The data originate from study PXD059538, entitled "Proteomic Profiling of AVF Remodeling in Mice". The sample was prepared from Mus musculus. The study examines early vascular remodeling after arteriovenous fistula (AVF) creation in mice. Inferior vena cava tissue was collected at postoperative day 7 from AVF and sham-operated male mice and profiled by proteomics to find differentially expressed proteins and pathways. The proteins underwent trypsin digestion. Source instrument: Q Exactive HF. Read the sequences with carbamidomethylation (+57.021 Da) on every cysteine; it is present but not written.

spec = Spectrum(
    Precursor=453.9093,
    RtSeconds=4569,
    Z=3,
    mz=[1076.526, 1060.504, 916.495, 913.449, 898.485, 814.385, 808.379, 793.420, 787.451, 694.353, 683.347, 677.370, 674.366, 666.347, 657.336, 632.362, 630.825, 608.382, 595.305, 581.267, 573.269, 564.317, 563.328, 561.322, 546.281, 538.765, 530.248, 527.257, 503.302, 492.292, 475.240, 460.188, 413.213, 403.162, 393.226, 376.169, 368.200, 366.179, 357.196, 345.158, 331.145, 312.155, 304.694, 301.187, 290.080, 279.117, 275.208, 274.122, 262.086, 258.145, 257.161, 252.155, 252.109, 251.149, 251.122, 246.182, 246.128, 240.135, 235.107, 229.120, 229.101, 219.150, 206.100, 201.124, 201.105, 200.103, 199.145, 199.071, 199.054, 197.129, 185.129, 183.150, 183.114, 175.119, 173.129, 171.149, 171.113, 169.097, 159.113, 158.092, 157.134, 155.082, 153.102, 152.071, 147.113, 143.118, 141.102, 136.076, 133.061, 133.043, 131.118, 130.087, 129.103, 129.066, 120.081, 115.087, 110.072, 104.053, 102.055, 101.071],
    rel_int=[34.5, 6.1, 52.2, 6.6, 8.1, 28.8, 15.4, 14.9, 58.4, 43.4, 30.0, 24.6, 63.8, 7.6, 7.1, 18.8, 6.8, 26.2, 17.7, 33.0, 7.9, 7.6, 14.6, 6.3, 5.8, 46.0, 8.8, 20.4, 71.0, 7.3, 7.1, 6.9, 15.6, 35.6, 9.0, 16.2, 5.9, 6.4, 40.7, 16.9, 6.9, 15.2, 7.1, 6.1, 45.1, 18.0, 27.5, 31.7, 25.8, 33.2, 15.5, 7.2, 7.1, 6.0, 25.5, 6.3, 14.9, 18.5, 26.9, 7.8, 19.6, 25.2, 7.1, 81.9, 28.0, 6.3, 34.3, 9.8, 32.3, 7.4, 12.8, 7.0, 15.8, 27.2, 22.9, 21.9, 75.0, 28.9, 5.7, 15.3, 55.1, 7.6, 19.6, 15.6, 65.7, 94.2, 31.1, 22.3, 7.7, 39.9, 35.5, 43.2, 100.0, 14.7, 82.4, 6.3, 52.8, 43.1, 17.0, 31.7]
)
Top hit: VALCELGNPMKK, almost certain
Mods: only the fixed ones; Formula: C58H102N16O17S2; Calculated mass: 1358.7050 Da; Error: +0.8 ppm; Matched intensity: 41%; Cleavages seen: 9 of 11; Observed mass: 1358.706 Da; Order not shown by the fragments: G7-N8, P9-M10
Ion assignments: 147.113: y1, 275.208: y2, 503.302: y4, 252.155: y4++, 674.366: y6, 787.451: y7, 916.495: y8, 1076.526: y9, 538.765: y9++, 595.305: y10++, 630.825: y11++, 171.113: b2, 573.269: b5, 129.103: y1-H2O, 130.087: y1-NH3, 657.336: y6-NH3, 898.485: y8-H2O, 530.248: y9-NH3++, 153.102: b2-H2O, 143.118: a2, 345.158: int ALC, 357.196: int PMK, 403.162: int LCE, 460.188: int CELG, 102.055: imm. E, 104.053: imm. M, 133.043: imm. C(cam)